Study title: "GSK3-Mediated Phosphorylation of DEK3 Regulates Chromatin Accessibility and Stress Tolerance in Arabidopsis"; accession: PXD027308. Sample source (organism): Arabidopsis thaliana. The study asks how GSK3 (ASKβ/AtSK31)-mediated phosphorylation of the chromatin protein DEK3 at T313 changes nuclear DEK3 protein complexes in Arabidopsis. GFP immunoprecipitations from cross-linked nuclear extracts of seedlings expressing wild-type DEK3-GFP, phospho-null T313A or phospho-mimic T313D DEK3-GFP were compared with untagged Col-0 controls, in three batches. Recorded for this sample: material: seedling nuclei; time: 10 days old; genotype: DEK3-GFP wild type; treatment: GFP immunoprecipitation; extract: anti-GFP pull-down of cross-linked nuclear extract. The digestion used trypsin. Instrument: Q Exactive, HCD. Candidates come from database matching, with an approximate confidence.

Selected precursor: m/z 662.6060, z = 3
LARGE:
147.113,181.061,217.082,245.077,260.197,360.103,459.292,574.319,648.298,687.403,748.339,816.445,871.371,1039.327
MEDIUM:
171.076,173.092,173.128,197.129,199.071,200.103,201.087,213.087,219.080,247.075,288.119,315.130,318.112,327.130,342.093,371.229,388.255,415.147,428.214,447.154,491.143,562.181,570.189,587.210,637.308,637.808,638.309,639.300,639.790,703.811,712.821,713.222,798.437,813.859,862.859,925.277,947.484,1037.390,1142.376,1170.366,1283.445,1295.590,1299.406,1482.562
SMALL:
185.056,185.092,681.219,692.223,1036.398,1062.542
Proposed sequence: DEDMAEPDNMEIDAQIK, carrying a sodium ion in place of a proton (+21.982 Da) at an undetermined site (confidence 0.90)
Peak labels: 147.113: y1 | 173.092: int AE-CO | 200.103: int AQ | 201.087: int AE | 217.082: a2 | 219.080: int DM-CO | 245.077: b2 | 247.075: int DM | 260.197: y2 | 315.130: int DAQ | 318.112: int DMA | 342.093: b3-H2O | 360.103: b3 | 371.229: y3-NH3 | 388.255: y3 | 428.214: int IDAQ | 447.154: int EDMA | 459.292: y4 | 491.143: b4 | 562.181: b5 | 574.319: y5 | 639.790: y11-NH3++ | 648.298: y11++ | 687.403: y6 | 703.811: y12-H2O++ | 712.821: y12++ | 748.339: y13++ | 798.437: y7-H2O | 813.859: y14++ | 816.445: y7 | 862.859: y15-NH3++ | 871.371: y15++ | 925.277: b8 | 947.484: y8 | 1039.327: b9 | 1142.376: a10 | 1170.366: b10 | 1295.590: y11 | 1299.406: b11